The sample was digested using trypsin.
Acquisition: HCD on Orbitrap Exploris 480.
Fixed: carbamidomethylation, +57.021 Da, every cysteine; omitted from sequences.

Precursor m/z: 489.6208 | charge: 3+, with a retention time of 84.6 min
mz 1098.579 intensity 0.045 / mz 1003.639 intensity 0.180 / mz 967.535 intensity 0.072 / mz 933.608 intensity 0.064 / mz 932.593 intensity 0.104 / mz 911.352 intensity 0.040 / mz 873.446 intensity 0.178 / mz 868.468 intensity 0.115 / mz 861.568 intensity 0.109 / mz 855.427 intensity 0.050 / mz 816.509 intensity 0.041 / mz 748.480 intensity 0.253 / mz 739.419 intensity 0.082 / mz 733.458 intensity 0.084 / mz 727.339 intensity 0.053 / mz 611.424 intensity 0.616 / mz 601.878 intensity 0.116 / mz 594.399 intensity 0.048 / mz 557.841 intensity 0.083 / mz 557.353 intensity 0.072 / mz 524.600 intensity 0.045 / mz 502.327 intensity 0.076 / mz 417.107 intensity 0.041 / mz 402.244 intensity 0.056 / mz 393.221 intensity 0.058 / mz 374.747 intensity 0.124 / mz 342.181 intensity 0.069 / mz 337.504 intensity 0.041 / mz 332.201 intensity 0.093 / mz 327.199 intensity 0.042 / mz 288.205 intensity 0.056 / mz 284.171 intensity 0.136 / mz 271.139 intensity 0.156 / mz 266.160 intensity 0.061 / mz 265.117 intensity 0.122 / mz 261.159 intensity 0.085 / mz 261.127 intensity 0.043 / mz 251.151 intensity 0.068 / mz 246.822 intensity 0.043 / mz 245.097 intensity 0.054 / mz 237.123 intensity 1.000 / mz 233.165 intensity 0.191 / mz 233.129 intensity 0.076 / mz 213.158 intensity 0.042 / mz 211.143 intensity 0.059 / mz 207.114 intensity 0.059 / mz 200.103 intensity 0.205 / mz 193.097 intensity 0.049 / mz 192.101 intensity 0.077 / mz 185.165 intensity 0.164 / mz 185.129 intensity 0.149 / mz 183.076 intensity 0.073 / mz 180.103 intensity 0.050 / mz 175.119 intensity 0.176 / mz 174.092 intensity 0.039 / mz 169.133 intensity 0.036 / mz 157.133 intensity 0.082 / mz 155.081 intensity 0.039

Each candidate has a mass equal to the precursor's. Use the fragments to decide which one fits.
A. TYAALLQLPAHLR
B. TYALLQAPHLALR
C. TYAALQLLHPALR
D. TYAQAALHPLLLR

TYAQAALHPLLLR, labeled D. b and y ions with a match: 4 for A, 4 for B, 4 for C and 11 for D.

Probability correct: 99%
Fragment assignments:
157.133: internal AL-CO
175.119: y1
185.129: internal AL
200.103: internal AQ
211.143: internal PL
237.123: a2
251.151: internal LH
265.117: b2
271.139: internal AQA
288.205: y2
374.747: y6++
502.327: y9++
557.841: y10-NH3++
594.399: y5-NH3
601.878: y11++
611.424: y5
748.480: y6
861.568: y7
932.593: y8
1003.639: y9